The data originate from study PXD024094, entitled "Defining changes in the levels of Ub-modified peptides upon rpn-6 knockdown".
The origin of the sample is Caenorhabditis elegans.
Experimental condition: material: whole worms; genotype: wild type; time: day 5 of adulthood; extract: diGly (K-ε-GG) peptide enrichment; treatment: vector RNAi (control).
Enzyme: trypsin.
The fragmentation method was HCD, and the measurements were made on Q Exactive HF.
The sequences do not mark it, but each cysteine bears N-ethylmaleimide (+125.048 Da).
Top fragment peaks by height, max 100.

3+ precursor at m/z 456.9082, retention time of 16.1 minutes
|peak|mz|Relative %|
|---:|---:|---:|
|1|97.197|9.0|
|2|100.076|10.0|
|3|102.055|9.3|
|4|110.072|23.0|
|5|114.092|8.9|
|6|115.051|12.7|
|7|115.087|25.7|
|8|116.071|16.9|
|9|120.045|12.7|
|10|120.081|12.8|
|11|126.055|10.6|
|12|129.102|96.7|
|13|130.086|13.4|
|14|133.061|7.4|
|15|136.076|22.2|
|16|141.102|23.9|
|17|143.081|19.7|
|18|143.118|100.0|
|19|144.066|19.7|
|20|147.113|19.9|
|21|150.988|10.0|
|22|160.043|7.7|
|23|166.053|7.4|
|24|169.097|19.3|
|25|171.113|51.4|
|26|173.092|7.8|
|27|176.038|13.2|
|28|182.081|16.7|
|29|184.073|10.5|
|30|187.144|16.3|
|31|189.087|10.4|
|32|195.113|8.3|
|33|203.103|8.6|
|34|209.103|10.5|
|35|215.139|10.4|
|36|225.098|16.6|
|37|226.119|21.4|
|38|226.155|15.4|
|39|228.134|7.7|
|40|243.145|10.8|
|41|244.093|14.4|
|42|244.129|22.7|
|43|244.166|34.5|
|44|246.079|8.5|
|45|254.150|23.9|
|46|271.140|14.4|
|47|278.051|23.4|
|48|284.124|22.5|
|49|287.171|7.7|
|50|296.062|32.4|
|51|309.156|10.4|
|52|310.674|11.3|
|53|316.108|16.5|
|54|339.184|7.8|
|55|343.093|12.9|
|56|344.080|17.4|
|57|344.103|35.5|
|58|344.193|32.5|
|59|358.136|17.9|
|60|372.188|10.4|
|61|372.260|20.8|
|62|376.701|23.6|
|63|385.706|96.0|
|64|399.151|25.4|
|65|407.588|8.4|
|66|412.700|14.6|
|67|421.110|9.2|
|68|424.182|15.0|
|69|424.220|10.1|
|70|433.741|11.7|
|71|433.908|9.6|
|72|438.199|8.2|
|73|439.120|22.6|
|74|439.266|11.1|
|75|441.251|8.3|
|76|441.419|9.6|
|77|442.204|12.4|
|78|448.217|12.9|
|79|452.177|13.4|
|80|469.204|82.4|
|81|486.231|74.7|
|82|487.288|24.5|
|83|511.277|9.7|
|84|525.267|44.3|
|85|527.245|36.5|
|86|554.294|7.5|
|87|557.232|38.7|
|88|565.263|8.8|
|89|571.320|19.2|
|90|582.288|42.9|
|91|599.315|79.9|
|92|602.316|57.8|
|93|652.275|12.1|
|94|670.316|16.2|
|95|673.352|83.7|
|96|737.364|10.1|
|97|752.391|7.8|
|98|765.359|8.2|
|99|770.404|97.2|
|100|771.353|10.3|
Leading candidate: KNENLPADDKPK (0.99)
Calculated mass: 1367.7045 Da
Precursor mass error: -1.3 ppm
Explained intensity: 48%
Backbone bonds with an ion: 10 of 11
Specificity: one end was not made by the enzyme
Order not shown by the fragments: K1-N2
Fragment assignments:
mz,ion
102.055,Imm-E
129.102,y1-H2O
130.086,y1-NH3
147.113,y1
226.119,b2-NH3
226.155,y2-H2O
243.145,b2
244.166,y2
284.124,internal PAD
344.193,a3
358.136,internal NEN
372.188,b3
372.260,y3
376.701,y7-H2O 2+
385.706,y7 2+
399.151,internal PADD
469.204,b4-NH3
486.231,b4
487.288,y4
527.245,internal PADDK
571.320,a5
582.288,b5-NH3
599.315,b5
602.316,y5
673.352,y6
752.391,y7-H2O
770.404,y7